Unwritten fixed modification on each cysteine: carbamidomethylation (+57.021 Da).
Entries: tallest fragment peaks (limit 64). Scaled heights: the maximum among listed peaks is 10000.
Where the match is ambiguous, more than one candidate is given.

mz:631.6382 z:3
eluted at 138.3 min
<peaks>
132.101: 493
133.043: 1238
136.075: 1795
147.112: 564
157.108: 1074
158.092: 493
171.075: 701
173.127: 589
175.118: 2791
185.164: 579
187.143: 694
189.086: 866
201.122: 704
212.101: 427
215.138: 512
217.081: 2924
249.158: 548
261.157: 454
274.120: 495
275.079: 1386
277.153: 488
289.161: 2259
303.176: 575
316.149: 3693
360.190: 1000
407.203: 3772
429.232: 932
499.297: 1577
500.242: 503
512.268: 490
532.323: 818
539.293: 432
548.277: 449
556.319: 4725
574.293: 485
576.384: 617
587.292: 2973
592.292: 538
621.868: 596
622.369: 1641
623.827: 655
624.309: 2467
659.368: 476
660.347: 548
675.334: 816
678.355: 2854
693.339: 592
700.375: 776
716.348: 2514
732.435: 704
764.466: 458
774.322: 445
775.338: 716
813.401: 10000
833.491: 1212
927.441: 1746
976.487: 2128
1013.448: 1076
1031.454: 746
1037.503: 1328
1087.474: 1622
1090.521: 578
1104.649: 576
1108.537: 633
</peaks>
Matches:
1) TDVLYTICNPCGPVQR, high
Modified residues: only the fixed ones | Monoisotopic mass: 1891.8921 Da | Mass error: +0.4 ppm | Explained intensity: 59% | Protein match: Heterogeneous nuclear ribonucleoprotein L (HNRNPL, P14866) | Location: 208-223 | Protein's organism: Homo sapiens | Observed mass: 1891.893 Da | Stretches of unproven order: T1-D2, P13-V14
Assignments: 133.043 immonium C(cam) | 136.075 immonium Y | 157.108 y1-H2O | 158.092 y1-NH3 | 175.118 y1 | 187.143 internal TI-CO | 189.086 a2 | 212.101 internal NP | 215.138 internal TI | 217.081 b2 | 249.158 internal LY-CO | 274.120 internal IC | 275.079 internal CN | 277.153 internal LY | 303.176 y2 | 316.149 b3 | 407.203 y7^2 | 429.232 b4 | 499.297 y4 | 539.293 y5-NH3 | 556.319 y5 | 592.292 b5 | 675.334 b6-H2O | 693.339 b6 | 716.348 y6 | 813.401 y7 | 927.441 y8 | 1087.474 y9

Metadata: Sample source (organism): Homo sapiens. The sample: strain: K562; treatment: none (nuclear proteome); extract: nuclear extract, FASP digest; method: label-free, UPS2 spike-in. MS2 fragmentation method: HCD.